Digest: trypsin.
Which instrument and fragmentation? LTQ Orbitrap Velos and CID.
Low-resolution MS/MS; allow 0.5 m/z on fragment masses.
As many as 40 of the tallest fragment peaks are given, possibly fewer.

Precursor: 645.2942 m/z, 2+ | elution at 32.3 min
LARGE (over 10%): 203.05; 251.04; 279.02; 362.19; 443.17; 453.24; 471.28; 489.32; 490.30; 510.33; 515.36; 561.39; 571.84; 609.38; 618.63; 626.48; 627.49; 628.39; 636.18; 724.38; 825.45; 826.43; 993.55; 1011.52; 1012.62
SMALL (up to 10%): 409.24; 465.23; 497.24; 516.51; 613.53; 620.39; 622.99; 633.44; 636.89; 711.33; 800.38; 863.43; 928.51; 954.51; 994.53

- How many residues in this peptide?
  A total of 11 residues.

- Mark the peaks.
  [(362.19, "y3"), (490.30, "y4"), (561.39, "y5"), (724.38, "y6"), (825.45, "y7"), (954.51, "y8"), (1011.52, "y9"), (571.84, "y10++"), (279.02, "b2"), (465.23, "b4"), (800.38, "b7"), (928.51, "b8"), (993.55, "y9-H2O"), (497.24, "y9-H2O++"), (711.33, "b6-H2O"), (251.04, "a2"), (636.18, "precursor-H2O++"), (826.43, "y7 isotope"), (1012.62, "y9 isotope")]

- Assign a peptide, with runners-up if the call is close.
  FMGETYAQSQK (very high, 99%)